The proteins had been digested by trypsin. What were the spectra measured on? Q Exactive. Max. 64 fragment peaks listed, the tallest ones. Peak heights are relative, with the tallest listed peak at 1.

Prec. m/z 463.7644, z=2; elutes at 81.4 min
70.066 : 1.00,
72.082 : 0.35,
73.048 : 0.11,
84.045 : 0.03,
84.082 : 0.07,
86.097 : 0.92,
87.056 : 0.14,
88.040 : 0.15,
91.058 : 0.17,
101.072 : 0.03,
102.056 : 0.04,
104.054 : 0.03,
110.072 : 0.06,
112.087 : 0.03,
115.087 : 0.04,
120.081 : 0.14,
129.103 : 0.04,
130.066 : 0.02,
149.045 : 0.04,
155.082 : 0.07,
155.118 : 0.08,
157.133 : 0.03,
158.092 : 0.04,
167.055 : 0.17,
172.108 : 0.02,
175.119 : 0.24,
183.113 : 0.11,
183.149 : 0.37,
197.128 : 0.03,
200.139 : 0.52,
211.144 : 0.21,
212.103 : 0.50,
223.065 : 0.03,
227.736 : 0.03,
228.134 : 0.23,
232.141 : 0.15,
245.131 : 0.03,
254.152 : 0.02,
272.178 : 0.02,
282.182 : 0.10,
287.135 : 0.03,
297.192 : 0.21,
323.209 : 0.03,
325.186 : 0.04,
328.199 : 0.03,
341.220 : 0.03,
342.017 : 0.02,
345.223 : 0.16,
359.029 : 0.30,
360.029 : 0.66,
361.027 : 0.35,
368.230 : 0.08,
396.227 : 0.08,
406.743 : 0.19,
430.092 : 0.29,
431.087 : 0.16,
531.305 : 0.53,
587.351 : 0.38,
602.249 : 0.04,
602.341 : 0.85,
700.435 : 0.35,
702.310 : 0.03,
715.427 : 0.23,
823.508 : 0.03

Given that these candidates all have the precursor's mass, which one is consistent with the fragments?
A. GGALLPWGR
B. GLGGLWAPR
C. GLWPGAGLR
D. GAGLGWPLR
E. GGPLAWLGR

GGPLAWLGR, candidate E.

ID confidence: 99%
Fragment assignments: [(70.066, "P immonium"), (86.097, "L/I immonium"), (87.056, "a2"), (112.087, "R-NH3 immonium"), (155.082, "int GP"), (158.092, "y1-NH3"), (175.119, "y1"), (183.149, "int PL-CO"), (211.144, "int PL"), (212.103, "b3"), (232.141, "y2"), (282.182, "int PLA"), (297.192, "a4"), (325.186, "b4"), (328.199, "y3-NH3"), (345.223, "y3"), (368.230, "a5"), (396.227, "b5"), (406.743, "y7++"), (531.305, "y4"), (602.341, "y5"), (715.427, "y6")]